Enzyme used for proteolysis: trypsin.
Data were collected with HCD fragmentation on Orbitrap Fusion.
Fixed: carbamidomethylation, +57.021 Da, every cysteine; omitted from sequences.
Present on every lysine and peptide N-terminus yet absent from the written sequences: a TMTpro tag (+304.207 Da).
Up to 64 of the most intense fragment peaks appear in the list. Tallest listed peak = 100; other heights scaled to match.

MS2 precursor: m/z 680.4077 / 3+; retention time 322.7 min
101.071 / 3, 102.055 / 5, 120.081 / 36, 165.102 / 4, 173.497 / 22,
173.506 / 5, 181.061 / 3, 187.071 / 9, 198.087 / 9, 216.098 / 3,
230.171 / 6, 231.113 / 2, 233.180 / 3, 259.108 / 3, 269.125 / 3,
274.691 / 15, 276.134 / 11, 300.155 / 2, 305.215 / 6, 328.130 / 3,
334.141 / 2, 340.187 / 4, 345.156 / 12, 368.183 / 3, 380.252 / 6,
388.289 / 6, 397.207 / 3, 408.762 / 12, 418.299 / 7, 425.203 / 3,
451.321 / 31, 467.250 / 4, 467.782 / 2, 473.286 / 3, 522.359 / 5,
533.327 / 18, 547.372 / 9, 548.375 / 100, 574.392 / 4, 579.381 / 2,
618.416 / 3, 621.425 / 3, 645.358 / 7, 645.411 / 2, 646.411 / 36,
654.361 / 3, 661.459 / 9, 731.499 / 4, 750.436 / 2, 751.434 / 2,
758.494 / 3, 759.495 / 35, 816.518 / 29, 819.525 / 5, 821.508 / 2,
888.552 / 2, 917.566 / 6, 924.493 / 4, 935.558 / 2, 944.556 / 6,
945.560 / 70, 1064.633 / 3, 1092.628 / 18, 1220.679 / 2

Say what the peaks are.
451.321 -> y1 +K | 548.375 -> y2 +P | 274.691 -> y2++ | 661.459 -> y3 +L | 819.525 -> y5 +SA | 418.299 -> b1 +I | 533.327 -> b2 +D | 646.411 -> b3 +L | 759.495 -> b4 +L | 816.518 -> b5 +G | 945.560 -> b6 +E | 1092.628 -> b7 +F | 1220.679 -> b8 +Q | 618.416 -> a3 | 731.499 -> a4 | 917.566 -> a6 | 1064.633 -> a7 | 187.071 -> internal GE | 198.087 -> internal QS-H2O | 216.098 -> internal QS | 276.134 -> internal FQ | 300.155 -> internal LGE | 334.141 -> internal GEF | 101.071 -> immonium Q | 102.055 -> immonium E | 120.081 -> immonium F | 305.215 -> intact tag

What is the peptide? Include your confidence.
IDLLGEFQSALPK, probability 99%